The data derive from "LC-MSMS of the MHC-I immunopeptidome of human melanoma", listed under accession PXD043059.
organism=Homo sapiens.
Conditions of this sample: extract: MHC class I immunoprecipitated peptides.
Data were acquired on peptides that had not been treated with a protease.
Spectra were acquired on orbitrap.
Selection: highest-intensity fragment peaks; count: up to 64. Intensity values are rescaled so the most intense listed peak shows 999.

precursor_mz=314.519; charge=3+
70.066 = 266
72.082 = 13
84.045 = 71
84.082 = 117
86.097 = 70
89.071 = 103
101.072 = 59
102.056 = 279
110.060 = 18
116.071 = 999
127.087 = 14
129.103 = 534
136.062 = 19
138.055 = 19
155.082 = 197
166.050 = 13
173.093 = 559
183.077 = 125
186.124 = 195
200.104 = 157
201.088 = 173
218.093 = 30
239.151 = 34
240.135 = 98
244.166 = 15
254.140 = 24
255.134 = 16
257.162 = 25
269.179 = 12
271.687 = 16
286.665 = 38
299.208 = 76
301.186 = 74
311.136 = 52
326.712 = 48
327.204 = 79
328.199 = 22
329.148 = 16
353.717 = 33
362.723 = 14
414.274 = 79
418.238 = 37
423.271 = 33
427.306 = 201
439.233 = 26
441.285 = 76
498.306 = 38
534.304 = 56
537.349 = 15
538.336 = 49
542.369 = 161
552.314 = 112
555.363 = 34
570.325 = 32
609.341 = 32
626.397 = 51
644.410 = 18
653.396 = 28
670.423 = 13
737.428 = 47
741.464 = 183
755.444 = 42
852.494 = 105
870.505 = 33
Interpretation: AEAQKLGKP
How sure: secure
Molecular formula: C41H72N12O13
Calculated monoisotopic mass: 940.5342 Da
Intensity explained: 70%
Bond coverage: 8 of 8
Source protein: TP53-binding protein 1 (TP53BP1, Q12888)
Species: Homo sapiens
Order not shown by the fragments: none
Identified fragments: 116.07 y1, 173.09 a2, 102.06 immonium E, 70.07 immonium P, 427.31 int(KLGK), 186.12 int(GK), 741.46 y7, 201.09 b2, 542.37 y5, 200.10 int(AQ), 183.08 b2-H2O, 84.08 immonium K-NH3, 852.49 y8-H2O, 414.27 y4, 327.20 y6-NH3^2+, 441.29 int(AQKL), 299.21 int(KLG), 301.19 y3, 84.05 immonium E-H2O, 86.10 immonium L/I, 101.07 immonium Q, 311.14 int(EAQ-H2O), 870.51 y8, 653.40 y6-NH3, 257.16 int(QK), 328.20 int(AQK), 329.15 int(EAQ), 271.69 y5^2+, 244.17 y2, 362.72 y7-NH3^2+, 670.42 y6